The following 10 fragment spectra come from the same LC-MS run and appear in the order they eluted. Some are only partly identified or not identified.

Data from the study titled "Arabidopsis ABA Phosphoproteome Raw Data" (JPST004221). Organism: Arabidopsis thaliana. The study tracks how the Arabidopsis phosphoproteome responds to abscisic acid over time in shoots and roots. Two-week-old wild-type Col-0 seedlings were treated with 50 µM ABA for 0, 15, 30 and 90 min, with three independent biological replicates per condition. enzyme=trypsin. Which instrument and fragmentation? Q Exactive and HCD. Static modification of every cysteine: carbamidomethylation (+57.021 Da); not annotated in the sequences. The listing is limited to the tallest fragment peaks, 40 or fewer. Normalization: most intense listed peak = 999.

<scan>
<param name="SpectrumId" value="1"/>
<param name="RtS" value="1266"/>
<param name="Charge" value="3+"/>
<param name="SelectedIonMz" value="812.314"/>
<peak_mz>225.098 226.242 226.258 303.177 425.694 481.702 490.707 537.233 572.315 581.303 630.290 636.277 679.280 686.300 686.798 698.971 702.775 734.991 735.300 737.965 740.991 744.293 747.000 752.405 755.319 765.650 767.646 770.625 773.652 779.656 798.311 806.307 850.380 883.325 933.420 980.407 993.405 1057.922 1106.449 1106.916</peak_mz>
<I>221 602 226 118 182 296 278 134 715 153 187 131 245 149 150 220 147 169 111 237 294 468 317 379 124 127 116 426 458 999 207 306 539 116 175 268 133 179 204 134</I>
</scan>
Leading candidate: HSHHHS(+79.97)SSTPSAAT(+79.97)PT(+79.97)PTAGAR - unlikely, 30% or HSHHHSS(+79.97)STPSAAT(+79.97)PT(+79.97)PTAGAR - unlikely, 20% or HSHHHSSS(+79.97)TPSAAT(+79.97)PT(+79.97)PTAGAR - unlikely, 15% or HSHHHSSST(+79.97)PSAAT(+79.97)PT(+79.97)PTAGAR - unlikely, 15% or none of these - unlikely, 20%
Peaks accounted for (best match):
| m/z | ion |
|---|---|
| 779.656 | precursor-H3PO4+++ |
| 572.315 | y6 |
| 850.380 | y8 |
| 744.293 | b14-H3PO4++ |
| 752.405 | y8-H3PO4 |
| 806.307 | precursor-H2O+++ |
| 490.707 | b9-H3PO4++ |
| 980.407 | b9-H3PO4 |
| 679.280 | y13++ |
| 225.098 | b2 |
| 630.290 | y13-H3PO4++ |
| 425.694 | y8++ |
| 933.420 | y9-H3PO4 |
| 702.775 | b13++ |
| 636.277 | b5 |
| 303.177 | y3 |
| 883.325 | b16-H3PO4++ |

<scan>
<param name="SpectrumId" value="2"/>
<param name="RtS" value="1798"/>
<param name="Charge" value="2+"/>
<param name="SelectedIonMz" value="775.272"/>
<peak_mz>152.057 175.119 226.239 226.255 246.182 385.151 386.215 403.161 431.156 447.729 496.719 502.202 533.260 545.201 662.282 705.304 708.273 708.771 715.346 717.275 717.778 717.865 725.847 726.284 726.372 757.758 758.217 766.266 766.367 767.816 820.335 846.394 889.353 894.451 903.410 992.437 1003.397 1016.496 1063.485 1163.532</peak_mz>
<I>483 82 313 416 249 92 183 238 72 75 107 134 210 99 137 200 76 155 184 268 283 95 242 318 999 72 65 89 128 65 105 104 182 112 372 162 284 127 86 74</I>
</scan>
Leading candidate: EN(+0.98)GFNS(+79.97)DGDGDDVK - probable, 90%
Mods: deamidation on N2 and phosphorylation on S6
Chemical formula: C58H85N16O32P
Peaks accounted for:
| m/z | ion |
|---|---|
| 726.284 | precursor-H3PO4++ |
| 1003.397 | y10-H3PO4 |
| 246.182 | y2 |
| 533.260 | y5 |
| 705.304 | y7 |
| 889.353 | y9-H3PO4 |
| 502.202 | y10-H3PO4++ |
| 820.335 | y8 |
| 545.201 | b5-H2O |
| 766.266 | precursor-H2O++ |
| 431.156 | b4-H2O |

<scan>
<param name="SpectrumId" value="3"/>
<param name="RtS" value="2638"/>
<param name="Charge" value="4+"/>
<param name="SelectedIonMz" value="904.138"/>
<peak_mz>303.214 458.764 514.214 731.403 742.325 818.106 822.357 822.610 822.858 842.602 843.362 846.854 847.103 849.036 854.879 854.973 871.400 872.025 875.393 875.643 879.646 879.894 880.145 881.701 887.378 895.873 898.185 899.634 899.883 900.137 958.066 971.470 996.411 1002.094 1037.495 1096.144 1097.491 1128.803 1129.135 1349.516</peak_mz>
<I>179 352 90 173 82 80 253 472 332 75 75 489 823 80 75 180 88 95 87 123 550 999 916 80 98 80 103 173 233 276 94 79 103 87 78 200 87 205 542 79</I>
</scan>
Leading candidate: TKPSVDDLDGS(+79.97)DDDDEEERPDATN(+0.98)GKAEVEKR - possible, 60% or none of these - possible, 40%
Peaks accounted for:
| m/z | ion |
|---|---|
| 879.894 | precursor-H3PO4++++ 13C |
| 880.145 | precursor-H3PO4++++ 13C2 |
| 847.103 | y30++++ 13C |
| 879.646 | precursor-H3PO4++++ |
| 1129.135 | y30+++ 13C |
| 846.854 | y30++++ |
| 458.764 | y8++ |
| 900.137 | precursor-NH3++++ 13C |
| 899.883 | precursor-NH3++++ |
| 1128.803 | y30+++ |
| 303.214 | y2 |
| 731.403 | y6 |
| 899.634 | precursor-H2O++++ |
| 514.214 | int(PSVDD) |
| 881.701 | y23+++ |
| 971.470 | b9 |
| 1349.516 | b24++ |
| 1037.495 | y18++ |

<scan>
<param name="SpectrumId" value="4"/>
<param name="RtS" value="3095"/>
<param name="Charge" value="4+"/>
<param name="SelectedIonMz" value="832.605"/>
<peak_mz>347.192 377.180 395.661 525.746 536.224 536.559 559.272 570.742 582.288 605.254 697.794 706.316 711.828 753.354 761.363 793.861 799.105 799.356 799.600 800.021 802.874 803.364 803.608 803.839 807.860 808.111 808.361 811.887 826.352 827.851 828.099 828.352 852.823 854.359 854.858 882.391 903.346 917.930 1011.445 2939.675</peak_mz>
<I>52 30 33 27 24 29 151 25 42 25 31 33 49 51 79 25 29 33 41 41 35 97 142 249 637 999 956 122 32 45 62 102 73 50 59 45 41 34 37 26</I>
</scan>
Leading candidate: GPGEDLHTDKLGSDVTPDNAS(+79.97)EEEGHPDAEK as its M+1 isotope - probable, 90%
Mods: phosphorylation on S21
Chemical formula: C133H205N38O60P
Peaks accounted for:
| m/z | ion |
|---|---|
| 808.111 | precursor-H3PO4++++ 13C |
| 808.361 | precursor-H3PO4++++ 13C2 |
| 807.860 | precursor-H3PO4++++ |
| 803.839 | y15-H3PO4++ |
| 559.272 | y5 |
| 811.887 | b16++ |
| 828.352 | precursor-NH3++++ 13C |
| 761.363 | b15++ |
| 852.823 | y15++ |
| 828.099 | precursor-NH3++++ |
| 854.858 | y16-H3PO4++ 13C |
| 347.192 | y3 |
| 753.354 | y7 |
| 854.359 | y16-H3PO4++ |
| 711.828 | b14++ |
| 882.391 | y8 |
| 827.851 | precursor-H2O++++ |
| 582.288 | b11++ |
| 903.346 | y16++ |
| 1011.445 | y9 |
| 802.874 | b16-H2O++ |
| 917.930 | b18++ |
| 706.316 | b7 |
| 697.794 | y13-H3PO4++ |
| 377.180 | y7++ |
| 525.746 | b10++ |
| 570.742 | y10++ |
| 605.254 | y11-H3PO4++ |

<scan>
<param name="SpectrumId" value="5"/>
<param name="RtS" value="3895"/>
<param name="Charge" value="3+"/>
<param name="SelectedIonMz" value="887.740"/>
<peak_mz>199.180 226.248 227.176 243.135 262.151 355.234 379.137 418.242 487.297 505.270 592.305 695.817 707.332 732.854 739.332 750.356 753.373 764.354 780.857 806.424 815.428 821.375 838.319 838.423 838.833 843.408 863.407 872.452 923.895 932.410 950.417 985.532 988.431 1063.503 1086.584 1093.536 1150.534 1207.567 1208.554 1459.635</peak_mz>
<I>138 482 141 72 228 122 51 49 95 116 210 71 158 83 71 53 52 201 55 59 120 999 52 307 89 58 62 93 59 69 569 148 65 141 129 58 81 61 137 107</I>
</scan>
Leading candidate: ILQSSSAQGLTS(+79.97)SGGGSLEGGN(+0.98)SSGVSR - probable, 90%
Mods: phosphorylation on S12 and deamidation on N22
Chemical formula: C102H174N33O48P
Peaks accounted for:
| m/z | ion |
|---|---|
| 821.375 | y9 |
| 950.417 | y10 |
| 262.151 | y2 |
| 592.305 | y6 |
| 764.354 | y8 |
| 707.332 | y7 |
| 985.532 | b10 |
| 1063.503 | y11 |
| 227.176 | b2 |
| 199.180 | a2 |
| 1086.584 | b11 |
| 355.234 | b3 |
| 815.428 | b8 |
| 505.270 | y5 |
| 872.452 | b9 |
| 1150.534 | y12 |
| 243.135 | int(LE) |
| 739.332 | y17-H3PO4++ |
| 695.817 | y16-H2O++ |
| 932.410 | y10-H2O |
| 1207.567 | y13 |
| 923.895 | y20++ |
| 418.242 | y4 |

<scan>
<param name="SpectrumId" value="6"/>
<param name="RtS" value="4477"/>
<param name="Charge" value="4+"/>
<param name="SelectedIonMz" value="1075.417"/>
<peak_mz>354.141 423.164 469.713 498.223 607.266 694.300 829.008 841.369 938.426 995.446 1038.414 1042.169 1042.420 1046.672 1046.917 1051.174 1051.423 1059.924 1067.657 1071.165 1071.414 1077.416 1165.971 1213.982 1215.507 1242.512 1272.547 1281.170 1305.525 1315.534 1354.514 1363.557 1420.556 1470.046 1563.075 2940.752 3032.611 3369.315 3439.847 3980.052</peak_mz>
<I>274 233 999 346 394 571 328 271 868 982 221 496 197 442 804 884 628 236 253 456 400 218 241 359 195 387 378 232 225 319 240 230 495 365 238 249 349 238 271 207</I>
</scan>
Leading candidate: EQNSSGEKEN(+0.98)GTVDDGS(+79.97)GPPDS(+79.97)PTHVEDNYGPFSETSDR - likely, 80% or none of these - unlikely, 20%
Peaks accounted for:
| m/z | ion |
|---|---|
| 469.713 | y8++ |
| 995.446 | y9 |
| 938.426 | y8 |
| 694.300 | y6 |
| 1420.556 | y26-H3PO4++ |
| 1071.165 | precursor-NH3++++ |
| 1071.414 | precursor-NH3++++ 13C |
| 607.266 | y5 |
| 1242.512 | y22++ |
| 1272.547 | y11 |
| 1213.982 | y21++ |
| 498.223 | y9++ |
| 354.141 | b3-H2O |
| 841.369 | y7 |
| 1354.514 | y24++ |
| 1305.525 | y24-H3PO4++ |
| 1042.420 | b21-H3PO4++ |

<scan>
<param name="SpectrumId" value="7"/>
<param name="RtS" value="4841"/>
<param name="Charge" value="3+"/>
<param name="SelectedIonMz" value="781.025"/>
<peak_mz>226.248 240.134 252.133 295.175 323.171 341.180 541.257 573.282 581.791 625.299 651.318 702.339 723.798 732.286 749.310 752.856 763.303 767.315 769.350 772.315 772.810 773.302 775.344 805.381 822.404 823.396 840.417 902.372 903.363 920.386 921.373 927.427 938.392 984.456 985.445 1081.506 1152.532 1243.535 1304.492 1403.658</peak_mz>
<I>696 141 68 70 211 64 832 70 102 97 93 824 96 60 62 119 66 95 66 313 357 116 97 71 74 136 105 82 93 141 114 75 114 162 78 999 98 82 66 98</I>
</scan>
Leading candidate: QKS(+79.97)QN(+0.98)GLTPGPAPGFENFAGSR - probable, 85% or none of these - unlikely, 15%
Mods: phosphorylation on S3 and deamidation on N5
Chemical formula: C98H150N29O36P
Peaks accounted for:
| m/z | ion |
|---|---|
| 1081.506 | y10 |
| 541.257 | y10++ |
| 702.339 | y14++ |
| 323.171 | int(PGPA) |
| 984.456 | y9 |
| 240.134 | b2-NH3 |
| 920.386 | b8-H2O |
| 752.856 | y15++ |
| 921.373 | b8-NH3 |
| 938.392 | b8 |
| 840.417 | b8-H3PO4 |
| 581.791 | b12-H3PO4++ |
| 1403.658 | y14 |
| 1152.532 | y11 |
| 625.299 | y12++ |
| 775.344 | precursor-NH3+++ |
| 651.318 | y6 |
| 1243.535 | b12-NH3 |
| 927.427 | y8 |
| 252.133 | int(PGP) |

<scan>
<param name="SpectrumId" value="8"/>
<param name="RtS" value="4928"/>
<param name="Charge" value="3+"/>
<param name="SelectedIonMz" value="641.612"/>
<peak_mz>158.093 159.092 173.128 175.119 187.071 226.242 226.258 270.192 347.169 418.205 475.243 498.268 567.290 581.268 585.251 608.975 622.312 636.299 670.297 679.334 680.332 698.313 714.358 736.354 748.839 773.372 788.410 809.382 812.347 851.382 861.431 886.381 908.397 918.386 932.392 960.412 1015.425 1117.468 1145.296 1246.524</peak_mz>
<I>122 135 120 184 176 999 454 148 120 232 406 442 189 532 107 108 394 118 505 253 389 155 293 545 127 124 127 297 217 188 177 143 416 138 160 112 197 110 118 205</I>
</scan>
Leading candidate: RLS(+79.97)FTGSGEGN(+0.98)GGFWNR - probable, 90%
Mods: phosphorylation on S3 and deamidation on N11
Chemical formula: C80H116N25O29P
Peaks accounted for:
| m/z | ion |
|---|---|
| 736.354 | y6 |
| 908.397 | y8 |
| 475.243 | y3 |
| 622.312 | y4 |
| 679.334 | y5 |
| 1015.425 | b9 |
| 851.382 | y7 |
| 175.119 | y1 |
| 270.192 | b2 |
| 886.381 | b8 |
| 159.092 | imm. W |
| 788.410 | b8-H3PO4 |
| 158.093 | y1-NH3 |

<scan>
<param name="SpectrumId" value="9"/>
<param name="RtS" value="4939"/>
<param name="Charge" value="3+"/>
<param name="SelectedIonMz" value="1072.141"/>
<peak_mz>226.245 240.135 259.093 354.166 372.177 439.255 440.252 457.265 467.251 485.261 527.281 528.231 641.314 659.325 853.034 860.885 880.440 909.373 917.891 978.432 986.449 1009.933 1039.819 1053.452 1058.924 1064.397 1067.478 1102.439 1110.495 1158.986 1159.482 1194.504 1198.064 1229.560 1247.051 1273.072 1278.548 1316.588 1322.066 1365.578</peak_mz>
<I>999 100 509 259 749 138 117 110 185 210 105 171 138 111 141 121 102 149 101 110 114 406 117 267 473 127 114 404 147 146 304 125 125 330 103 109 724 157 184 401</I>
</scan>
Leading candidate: EELISSPAALSPSN(+0.98)GNQS(+79.97)FHNSSEASGIM(+15.99)R - likely, 80% or EELISSPAALSPSNGN(+0.98)QS(+79.97)FHNSSEASGIM(+15.99)R - unlikely, 5%
Peaks accounted for (best match):
| m/z | ion |
|---|---|
| 372.177 | b3 |
| 1278.548 | y24++ |
| 259.093 | b2 |
| 1058.924 | y19++ |
| 1009.933 | y19-H3PO4++ |
| 1102.439 | y20++ |
| 1365.578 | y26++ |
| 1229.560 | y24-H3PO4++ |
| 1159.482 | y21++ 13C |
| 1053.452 | y20-H3PO4++ |
| 354.166 | b3-H2O |
| 485.261 | b4 |
| 467.251 | b4-H2O |
| 1322.066 | y25++ |
| 1316.588 | y26-H3PO4++ |
| 909.373 | y16++ |
| 1158.986 | y21++ |
| 641.314 | b6-H2O |
| 1194.504 | y22++ |
| 440.252 | int(PAALS) |
| 1067.478 | y10 |
| 659.325 | b6 |
| 457.265 | a4 |
| 1273.072 | y25-H3PO4++ |
| 880.440 | b9-H2O |
| 917.891 | y17-H3PO4++ |
| 240.135 | int(PAA) |

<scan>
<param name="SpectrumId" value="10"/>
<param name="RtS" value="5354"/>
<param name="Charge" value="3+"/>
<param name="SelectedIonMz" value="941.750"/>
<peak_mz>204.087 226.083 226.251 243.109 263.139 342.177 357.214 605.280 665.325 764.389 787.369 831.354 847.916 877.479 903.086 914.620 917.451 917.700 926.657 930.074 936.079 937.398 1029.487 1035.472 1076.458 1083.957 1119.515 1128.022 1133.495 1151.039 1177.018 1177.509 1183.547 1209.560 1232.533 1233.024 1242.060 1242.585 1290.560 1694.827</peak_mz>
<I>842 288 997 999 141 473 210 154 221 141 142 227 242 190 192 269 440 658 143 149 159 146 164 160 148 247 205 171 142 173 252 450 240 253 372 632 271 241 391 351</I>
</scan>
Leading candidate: NQVQSVEFQTPTSS(+79.97)PGSWFHGHER as its M+1 isotope - likely, 65% or NQVQSVEFQTPTS(+79.97)SPGSWFHGHER as its M+1 isotope - unlikely, 15% or NQVQSVEFQTPT(+79.97)SSPGSWFHGHER as its M+1 isotope - unlikely, 5% or none of these - unlikely, 15%
Peaks accounted for (best match):
| m/z | ion |
|---|---|
| 243.109 | b2 |
| 342.177 | b3 |
| 1177.509 | y20++ 13C |
| 1290.560 | y22++ |
| 1232.533 | y21-NH3++ |
| 226.083 | b2-NH3 |
| 1209.560 | y10 |
| 1177.018 | y20++ |
| 1083.957 | y18++ |
| 831.354 | y14++ |
| 1128.022 | y20-H3PO4++ |
| 605.280 | y10++ |
| 937.398 | y16-NH3++ |
| 1133.495 | y19++ |